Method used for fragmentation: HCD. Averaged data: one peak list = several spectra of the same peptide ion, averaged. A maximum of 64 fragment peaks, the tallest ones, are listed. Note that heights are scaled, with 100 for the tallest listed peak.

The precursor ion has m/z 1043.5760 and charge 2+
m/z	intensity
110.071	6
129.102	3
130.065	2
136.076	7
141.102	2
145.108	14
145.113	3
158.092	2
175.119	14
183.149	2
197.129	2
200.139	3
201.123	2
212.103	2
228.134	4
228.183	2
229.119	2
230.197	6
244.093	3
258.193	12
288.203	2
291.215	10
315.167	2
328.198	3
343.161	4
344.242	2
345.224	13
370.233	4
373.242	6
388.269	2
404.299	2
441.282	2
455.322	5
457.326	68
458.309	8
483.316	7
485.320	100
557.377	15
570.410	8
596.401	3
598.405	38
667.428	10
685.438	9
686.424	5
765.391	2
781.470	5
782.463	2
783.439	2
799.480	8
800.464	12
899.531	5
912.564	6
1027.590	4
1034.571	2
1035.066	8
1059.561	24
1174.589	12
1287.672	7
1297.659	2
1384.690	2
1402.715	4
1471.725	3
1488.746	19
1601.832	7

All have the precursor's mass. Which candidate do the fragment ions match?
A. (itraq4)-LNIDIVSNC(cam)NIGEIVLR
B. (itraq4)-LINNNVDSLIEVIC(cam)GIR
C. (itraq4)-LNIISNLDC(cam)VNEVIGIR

Which one? C, (itraq4)-LNIISNLDC(cam)VNEVIGIR.

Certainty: 99%
Fragment annotation:
145.108 → intact tag
158.092 → y1-NH3
175.119 → y1
200.139 → internal NI-CO
201.123 → internal IS
228.134 → internal NI
229.119 → internal LD
230.197 → a1
244.093 → internal NE
258.193 → b1
288.203 → y2
315.167 → internal ISN
328.198 → y3-NH3
343.161 → internal NLD
344.242 → a2
345.224 → y3
441.282 → y4-NH3
457.326 → a3
458.309 → y4
485.320 → b3
557.377 → y5
570.410 → a4
598.405 → b4
667.428 → b5-H2O
685.438 → b5
686.424 → y6
781.470 → b6-H2O
782.463 → b6-H2O M+1
783.439 → y7-NH3
799.480 → b6
800.464 → y7
899.531 → y8
912.564 → b7
1027.590 → b8
1034.571 → precursor-H2O++
1035.066 → precursor-NH3++
1059.561 → y9
1174.589 → y10
1287.672 → y11
1384.690 → y12-NH3
1471.725 → y13-NH3
1488.746 → y13
1601.832 → y14